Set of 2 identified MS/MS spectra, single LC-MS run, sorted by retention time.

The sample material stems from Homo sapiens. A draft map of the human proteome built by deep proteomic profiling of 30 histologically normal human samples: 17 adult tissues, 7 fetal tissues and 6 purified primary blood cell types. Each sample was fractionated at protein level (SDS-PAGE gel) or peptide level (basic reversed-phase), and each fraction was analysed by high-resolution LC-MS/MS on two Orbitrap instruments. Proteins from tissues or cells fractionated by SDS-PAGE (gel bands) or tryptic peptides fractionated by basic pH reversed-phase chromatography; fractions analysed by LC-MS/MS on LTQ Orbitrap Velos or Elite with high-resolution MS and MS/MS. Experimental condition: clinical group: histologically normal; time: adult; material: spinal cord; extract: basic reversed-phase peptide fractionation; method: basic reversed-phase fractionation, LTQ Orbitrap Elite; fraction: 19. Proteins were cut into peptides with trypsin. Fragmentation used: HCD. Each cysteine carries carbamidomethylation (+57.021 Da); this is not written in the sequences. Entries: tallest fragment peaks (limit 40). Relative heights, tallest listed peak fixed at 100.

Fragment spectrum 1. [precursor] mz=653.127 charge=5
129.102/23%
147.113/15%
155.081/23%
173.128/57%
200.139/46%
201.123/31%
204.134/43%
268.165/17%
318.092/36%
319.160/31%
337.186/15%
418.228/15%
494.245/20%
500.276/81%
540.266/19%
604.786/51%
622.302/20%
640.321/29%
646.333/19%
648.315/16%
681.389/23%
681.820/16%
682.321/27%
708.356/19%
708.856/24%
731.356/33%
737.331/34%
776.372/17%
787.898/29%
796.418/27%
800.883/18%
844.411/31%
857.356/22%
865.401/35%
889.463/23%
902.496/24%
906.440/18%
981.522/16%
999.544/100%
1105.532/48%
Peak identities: 129.102 y1-H2O+ | 147.113 y1+ | 155.081 int(PG) | 173.128 int(LS-CO) | 201.123 int(LS) | 204.134 y2+ | 268.165 int(PGL) | 318.092 int(SDD) | 319.160 y3+ | 418.228 y4+ | 494.245 b4+ | 500.276 y10++ | 540.266 b9++ | 604.786 b10++ | 622.302 b5+ | 646.333 y6+ | 708.356 y14++ | 708.856 y14++ isotope | 731.356 b13++ | 737.331 b6+ | 787.898 b14++ | 800.883 y16++ | 844.411 y17++ | 902.496 y9+ | 999.544 y10+
Peptide call: RAEHQDKVDEVPGLSGQSDDVPAGKDIVDGK, almost certain, 99%

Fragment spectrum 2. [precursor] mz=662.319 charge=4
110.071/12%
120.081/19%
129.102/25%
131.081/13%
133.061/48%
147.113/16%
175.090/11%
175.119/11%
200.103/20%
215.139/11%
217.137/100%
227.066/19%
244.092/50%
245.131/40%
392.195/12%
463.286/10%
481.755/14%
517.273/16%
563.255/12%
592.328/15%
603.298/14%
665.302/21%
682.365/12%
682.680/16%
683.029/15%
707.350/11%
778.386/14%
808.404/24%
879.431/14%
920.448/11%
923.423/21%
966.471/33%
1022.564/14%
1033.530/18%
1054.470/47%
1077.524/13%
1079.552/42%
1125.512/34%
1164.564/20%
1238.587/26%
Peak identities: 110.071 immonium H | 129.102 y1-H2O+ | 147.113 y1+ | 227.066 b2-NH3+ | 244.092 b2+ | 463.286 y4+ | 563.255 y10++ | 592.328 y5+ | 603.298 b11++ | 707.350 y6+ | 808.404 y7+ | 923.423 y8+ | 1054.470 y9+ | 1077.524 b10+ | 1125.512 y10+ | 1238.587 y11+
Peptide call: DQLEAHIQAAQAMLAMDTDETSKK at M+1, highly likely, 90%